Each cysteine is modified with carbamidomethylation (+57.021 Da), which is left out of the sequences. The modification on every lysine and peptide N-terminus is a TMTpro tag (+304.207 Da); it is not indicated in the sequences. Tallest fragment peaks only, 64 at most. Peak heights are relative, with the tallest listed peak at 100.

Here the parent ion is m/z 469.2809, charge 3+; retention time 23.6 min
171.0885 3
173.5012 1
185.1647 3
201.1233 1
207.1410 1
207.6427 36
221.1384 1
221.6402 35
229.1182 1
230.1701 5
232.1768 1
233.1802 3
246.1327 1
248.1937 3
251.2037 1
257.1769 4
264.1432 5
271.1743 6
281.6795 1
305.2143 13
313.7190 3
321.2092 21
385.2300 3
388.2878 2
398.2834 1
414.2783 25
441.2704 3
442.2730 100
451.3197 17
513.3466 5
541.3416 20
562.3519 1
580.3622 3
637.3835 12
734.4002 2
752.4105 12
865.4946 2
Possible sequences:
1) VHIDADK (confidence 0.90)
2) HVIDADK (confidence 0.05)
The peaks leave doubt about the order of one residue pair.
PTMs: only the fixed ones
Elemental formula: C50[13C]14H106N12[15N]4O18
Calculated monoisotopic mass: 1404.8222 Da
Explained intensity: 25%
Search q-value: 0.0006
Source protein: Centromere protein F (Cenpf, E9PT83)
Residues: 2288-2294
Protein's organism: Rattus norvegicus
Precursor neutral mass: 1404.821 Da
Order taken from the database: V1-H2, A5-D6
Matched peaks for the leading candidate: y1 (451.3197), y3 (637.3835), y4 (752.4105), y5 (865.4946), b2 (541.3416), b2++ (271.1743), b4++ (385.2300), y4-H2O (734.4002), a2 (513.3466), cleaved tag (305.2143)

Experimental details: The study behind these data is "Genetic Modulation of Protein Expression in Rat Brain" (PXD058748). Sample species: Rattus norvegicus. Cleaved with trypsin. The mass spectrometer used was Orbitrap Fusion, with HCD as the fragmentation method.